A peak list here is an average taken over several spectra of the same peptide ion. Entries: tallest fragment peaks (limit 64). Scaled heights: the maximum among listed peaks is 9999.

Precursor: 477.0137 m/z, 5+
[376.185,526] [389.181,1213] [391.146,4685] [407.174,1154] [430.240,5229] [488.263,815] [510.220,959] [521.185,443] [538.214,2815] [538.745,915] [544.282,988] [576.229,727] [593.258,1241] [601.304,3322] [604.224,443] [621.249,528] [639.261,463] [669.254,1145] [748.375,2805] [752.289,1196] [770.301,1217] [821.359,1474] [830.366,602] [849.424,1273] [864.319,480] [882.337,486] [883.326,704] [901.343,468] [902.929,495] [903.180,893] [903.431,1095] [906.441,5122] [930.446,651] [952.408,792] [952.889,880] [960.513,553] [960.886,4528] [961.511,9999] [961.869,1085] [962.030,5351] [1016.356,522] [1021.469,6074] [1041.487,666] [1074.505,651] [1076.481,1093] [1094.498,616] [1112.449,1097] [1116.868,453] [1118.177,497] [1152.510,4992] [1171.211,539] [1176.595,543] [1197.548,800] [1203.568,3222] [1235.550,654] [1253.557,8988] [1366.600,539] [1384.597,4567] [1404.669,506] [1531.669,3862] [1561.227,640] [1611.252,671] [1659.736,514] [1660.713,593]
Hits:
  VAEKM[+15.9949]M[+15.9949]QFMTMDGTFGNPASR	leaning, 65%
  VAEKMM[+15.9949]QFM[+15.9949]TMDGTFGNPASR	doubtful, 15%
  VAEKM[+15.9949]MQFM[+15.9949]TMDGTFGNPASR	doubtful, 10%
Same sequence; the site is what is uncertain.
Organism: Escherichia coli
Fragment matches for the leading candidate:
430.240 → y4
544.282 → y5
601.304 → y6
748.375 → y7
849.424 → y8
906.441 → y9
1021.469 → y10
1152.510 → y11
1253.557 → y12
1384.597 → y13
1531.669 → y14
1659.736 → y15
830.366 → y15 2+
1235.550 → y12-H2O
821.359 → y15-H2O 2+
407.174 → internal-QFM
1660.713 → y15 iso1

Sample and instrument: This sample is of Escherichia coli origin. Tandem mass spectra were obtained by HCD.